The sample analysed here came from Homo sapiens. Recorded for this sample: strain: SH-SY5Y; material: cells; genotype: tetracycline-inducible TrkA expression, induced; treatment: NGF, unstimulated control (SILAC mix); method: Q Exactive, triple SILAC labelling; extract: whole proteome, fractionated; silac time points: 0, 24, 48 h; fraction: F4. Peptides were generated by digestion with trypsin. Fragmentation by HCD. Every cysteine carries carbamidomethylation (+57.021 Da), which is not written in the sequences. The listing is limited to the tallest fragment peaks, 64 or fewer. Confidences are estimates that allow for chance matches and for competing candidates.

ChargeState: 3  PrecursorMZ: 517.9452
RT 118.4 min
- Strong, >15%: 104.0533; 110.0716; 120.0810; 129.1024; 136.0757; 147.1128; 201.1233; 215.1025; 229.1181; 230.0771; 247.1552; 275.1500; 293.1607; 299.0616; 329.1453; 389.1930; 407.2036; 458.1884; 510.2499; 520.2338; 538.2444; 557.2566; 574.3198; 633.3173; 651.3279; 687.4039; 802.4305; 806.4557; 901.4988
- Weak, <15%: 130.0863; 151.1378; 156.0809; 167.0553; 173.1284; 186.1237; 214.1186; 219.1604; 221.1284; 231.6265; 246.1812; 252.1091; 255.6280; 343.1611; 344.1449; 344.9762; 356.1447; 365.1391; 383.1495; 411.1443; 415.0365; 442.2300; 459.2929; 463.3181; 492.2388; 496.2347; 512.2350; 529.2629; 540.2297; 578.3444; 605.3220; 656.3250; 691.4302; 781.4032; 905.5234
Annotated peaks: y1+ = 147.1128; y2+ = 246.1812; y3++ = 173.1284; y4+ = 459.2929; y5+ = 574.3198; y6+ = 687.4039; y7+ = 802.4305; y8+ = 901.4988; b2+ = 293.1607; b3+ = 407.2036; b4+ = 538.2444; b5+ = 651.3279; y1-H2O+ = 129.1024; y1-NH3+ = 130.0863; b2-H2O+ = 275.1500; b3-H2O+ = 389.1930; b4-H2O+ = 520.2338; b5-H2O+ = 633.3173; a4+ = 510.2499; int(NV-CO) = 186.1237; int(DL-CO) = 201.1233; int(NV) = 214.1186; int(VD) = 215.1025; int(DL) = 229.1181; int(DN) = 230.0771; int(HN) = 252.1091; int(DNV) = 329.1453; int(LDN) = 343.1611; int(DLD) = 344.1449; int(HNM) = 383.1495; int(LDNV) = 442.2300; int(DLDN) = 458.1884; int(HNMI) = 496.2347; imm. M = 104.0533; imm. H = 110.0716
Possible identities:
* [+42.0106]-LHNMIVDLDNVVK (near certain)
Chemical formula: C68H114N18O21S | Calculated monoisotopic mass: 1550.8127 Da | Mass error: +0.7 ppm | Explained intensity: 68% | Bonds covered: 11 of 12 | Protein match: MICOS complex subunit MIC60 (IMMT, Q16891)